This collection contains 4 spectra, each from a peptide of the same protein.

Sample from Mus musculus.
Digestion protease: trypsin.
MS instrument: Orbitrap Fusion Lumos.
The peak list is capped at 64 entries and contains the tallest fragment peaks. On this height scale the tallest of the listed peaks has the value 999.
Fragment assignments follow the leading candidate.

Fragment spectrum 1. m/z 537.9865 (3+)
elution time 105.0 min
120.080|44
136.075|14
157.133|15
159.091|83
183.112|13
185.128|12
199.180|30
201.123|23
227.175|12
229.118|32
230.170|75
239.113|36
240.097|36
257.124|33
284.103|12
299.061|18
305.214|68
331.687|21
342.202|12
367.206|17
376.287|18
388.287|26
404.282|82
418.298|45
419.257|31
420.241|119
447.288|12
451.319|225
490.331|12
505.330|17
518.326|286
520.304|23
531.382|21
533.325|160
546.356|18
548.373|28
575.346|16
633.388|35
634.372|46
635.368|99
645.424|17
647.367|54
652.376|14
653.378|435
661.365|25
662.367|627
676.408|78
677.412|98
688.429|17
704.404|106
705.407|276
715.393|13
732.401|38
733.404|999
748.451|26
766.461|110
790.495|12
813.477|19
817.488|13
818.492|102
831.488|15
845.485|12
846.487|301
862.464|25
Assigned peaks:
- int AL-CO, 157.133
- int AL, 185.128
- int LL-CO, 199.180
- int LN[+0.9840]-CO, 201.123
- int LL, 227.175
- int LN[+0.9840], 229.118
- intact tag, 305.214
- int LLN[+0.9840], 342.202
- b1, 420.241
- y1, 451.319
- a2, 505.330
- b2, 533.325
- a3, 634.372
- y3-H2O, 635.368
- y3, 653.378
- b3, 662.367
- a4, 705.407
- b4-H2O, 715.393
- b4, 733.404
- y4-H2O, 748.451
- y4, 766.461
- a5, 818.492
- b5, 846.487
Ranked matches:
#1 [+304.2071]-DLEALLN[+0.9840]SK[+304.2071], firm

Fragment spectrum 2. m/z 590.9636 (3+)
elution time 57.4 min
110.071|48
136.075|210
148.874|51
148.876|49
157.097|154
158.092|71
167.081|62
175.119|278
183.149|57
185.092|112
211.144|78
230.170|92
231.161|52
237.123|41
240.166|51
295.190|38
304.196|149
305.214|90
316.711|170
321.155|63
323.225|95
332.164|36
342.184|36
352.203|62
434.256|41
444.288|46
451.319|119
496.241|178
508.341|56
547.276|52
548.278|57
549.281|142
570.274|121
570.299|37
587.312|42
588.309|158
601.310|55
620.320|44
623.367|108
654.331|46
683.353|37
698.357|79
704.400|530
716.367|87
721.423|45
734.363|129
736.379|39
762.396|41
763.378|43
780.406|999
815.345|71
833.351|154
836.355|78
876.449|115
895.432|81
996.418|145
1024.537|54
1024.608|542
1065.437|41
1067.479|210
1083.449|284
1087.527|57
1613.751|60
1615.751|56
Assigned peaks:
- imm Y, 136.075
- y1-NH3, 158.092
- y1, 175.119
- int PL-CO, 183.149
- int PL, 211.144
- b1++, 231.161
- b2++, 295.190
- intact tag, 305.214
- y2-NH3, 321.155
- y5++, 342.184
- b6++, 496.241
- y4, 570.274
- b8++, 601.310
- y5, 683.353
- b3, 704.400
- y6-H2O, 762.396
- y6-NH3, 763.378
- y6, 780.406
- b5, 876.449
- y7, 895.432
- y9, 1067.479
Ranked matches:
#1 [+304.2071]-RQN[+0.9840]GDDPLMTYR, firm

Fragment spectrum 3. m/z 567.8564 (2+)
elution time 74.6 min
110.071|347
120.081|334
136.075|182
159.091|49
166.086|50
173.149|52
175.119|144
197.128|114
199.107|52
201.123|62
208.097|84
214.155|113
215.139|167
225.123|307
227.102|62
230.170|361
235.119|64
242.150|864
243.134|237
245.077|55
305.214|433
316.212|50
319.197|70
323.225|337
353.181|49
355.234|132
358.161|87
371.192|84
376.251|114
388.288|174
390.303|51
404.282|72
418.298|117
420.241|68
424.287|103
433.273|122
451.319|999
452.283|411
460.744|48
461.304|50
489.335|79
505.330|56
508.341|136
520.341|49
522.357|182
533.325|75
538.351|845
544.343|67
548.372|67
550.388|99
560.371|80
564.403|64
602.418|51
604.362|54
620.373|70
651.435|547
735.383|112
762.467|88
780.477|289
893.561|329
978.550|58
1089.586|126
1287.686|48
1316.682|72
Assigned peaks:
- int LS, 201.123
- a2, 214.155
- int LE-CO, 215.139
- b2-NH3, 225.123
- b2, 242.150
- int LE, 243.134
- intact tag, 305.214
- int QLE-H2O, 353.181
- b3, 355.234
- int QLE, 371.192
- y1, 451.319
- y2-H2O, 520.341
- y2, 538.351
- y3, 651.435
- y4-H2O, 762.467
- y4, 780.477
- y5, 893.561
Ranked matches:
#1 LQLELSK[+304.2071], firm

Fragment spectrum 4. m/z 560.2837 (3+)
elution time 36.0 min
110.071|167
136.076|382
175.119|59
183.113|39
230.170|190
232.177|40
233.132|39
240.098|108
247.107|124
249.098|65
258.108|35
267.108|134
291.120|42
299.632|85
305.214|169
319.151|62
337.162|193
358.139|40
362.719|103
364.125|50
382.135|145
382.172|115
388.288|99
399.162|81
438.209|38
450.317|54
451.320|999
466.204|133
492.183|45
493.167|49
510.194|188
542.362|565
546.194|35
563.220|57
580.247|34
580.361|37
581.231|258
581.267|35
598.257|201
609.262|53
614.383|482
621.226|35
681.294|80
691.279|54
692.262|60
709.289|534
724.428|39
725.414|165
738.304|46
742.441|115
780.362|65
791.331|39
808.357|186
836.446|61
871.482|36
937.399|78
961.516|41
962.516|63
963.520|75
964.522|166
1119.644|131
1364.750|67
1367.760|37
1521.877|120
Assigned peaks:
- imm H, 110.071
- imm Y, 136.076
- int EQ-H2O, 240.098
- int HE-H2O, 249.098
- int EQ, 258.108
- int HE, 267.108
- b5++, 291.120
- intact tag, 305.214
- b3-H2O, 319.151
- b3, 337.162
- int HED-H2O, 364.125
- int HED, 382.135
- a4, 438.209
- y1, 451.320
- b4, 466.204
- int QHED, 510.194
- b5-H2O, 563.220
- b5, 581.231
- y2, 614.383
- a6, 681.294
- b6-H2O, 691.279
- b6-NH3, 692.262
- b6, 709.289
- y3-H2O, 724.428
- y3-NH3, 725.414
- y3, 742.441
- a7, 780.362
- b7-NH3, 791.331
- b7, 808.357
- y4, 871.482
- b8, 937.399
Ranked matches:
#1 AQHEDQVEQYK[+304.2071], firm

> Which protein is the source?
Prelamin-A/C (Lmna, P48678).

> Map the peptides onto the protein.
LQLELSK (102-108), DLEALLNSK (136-144), AQHEDQVEQYK (250-260), RQNGDDPLMTYR (471-482).

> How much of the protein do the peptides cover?
Residue count: 39 covered of 665 total (6%).